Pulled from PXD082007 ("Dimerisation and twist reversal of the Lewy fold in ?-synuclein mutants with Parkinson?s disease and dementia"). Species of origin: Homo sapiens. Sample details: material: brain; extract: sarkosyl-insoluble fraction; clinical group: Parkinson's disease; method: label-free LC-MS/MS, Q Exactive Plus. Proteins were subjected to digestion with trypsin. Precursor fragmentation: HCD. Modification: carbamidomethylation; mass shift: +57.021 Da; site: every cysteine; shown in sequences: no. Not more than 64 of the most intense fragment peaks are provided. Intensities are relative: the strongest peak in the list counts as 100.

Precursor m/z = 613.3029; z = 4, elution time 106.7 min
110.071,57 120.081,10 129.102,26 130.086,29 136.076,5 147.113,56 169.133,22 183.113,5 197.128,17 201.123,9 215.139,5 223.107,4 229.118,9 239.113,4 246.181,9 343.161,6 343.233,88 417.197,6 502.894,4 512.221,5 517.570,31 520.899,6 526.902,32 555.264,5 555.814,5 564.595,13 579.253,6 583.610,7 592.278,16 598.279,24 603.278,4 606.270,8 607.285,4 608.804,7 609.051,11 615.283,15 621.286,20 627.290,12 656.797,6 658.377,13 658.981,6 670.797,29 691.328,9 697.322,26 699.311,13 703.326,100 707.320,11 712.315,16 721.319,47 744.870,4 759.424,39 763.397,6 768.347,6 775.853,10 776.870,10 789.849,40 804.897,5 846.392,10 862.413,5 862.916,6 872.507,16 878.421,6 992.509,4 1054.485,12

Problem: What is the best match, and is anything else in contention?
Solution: SYRGDREAFEETHLTSLDPVK (prob. 0.99)

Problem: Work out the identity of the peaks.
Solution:
* 110.071 = Imm-H
* 120.081 = Imm-F
* 129.102 = y(1)-H2O
* 130.086 = y(1)-NH3
* 136.076 = Imm-Y
* 147.113 = y(1)
* 169.133 = internal PV-CO
* 183.113 = internal SL-H2O
* 197.128 = internal PV
* 201.123 = internal SL
* 215.139 = internal LT
* 223.107 = a(2)
* 239.113 = internal TH
* 246.181 = y(2)
* 343.233 = y(3)
* 417.197 = internal TSLD
* 526.902 = b(13)+++
* 555.814 = y(10)++
* 564.595 = b(14)+++
* 579.253 = b(5)
* 598.279 = b(15)+++
* 606.270 = b(10)++
* 608.804 = parent-H2O++++
* 609.051 = parent-NH3++++
* 627.290 = b(16)+++
* 658.377 = y(6)
* 670.797 = b(11)++
* 703.326 = b(18)+++
* 712.315 = b(12)-H2O++
* 721.319 = b(12)++
* 759.424 = y(7)
* 789.849 = b(13)++
* 846.392 = b(14)++
* 872.507 = y(8)
* 1054.485 = b(18)++
Likely also present: LDNLM(ox)LELDGTENKSK (3+, m/z 612.64): b(2) 229.118, b(3) 343.161, b(5) 603.278, y(7) 763.397, y(8) 878.421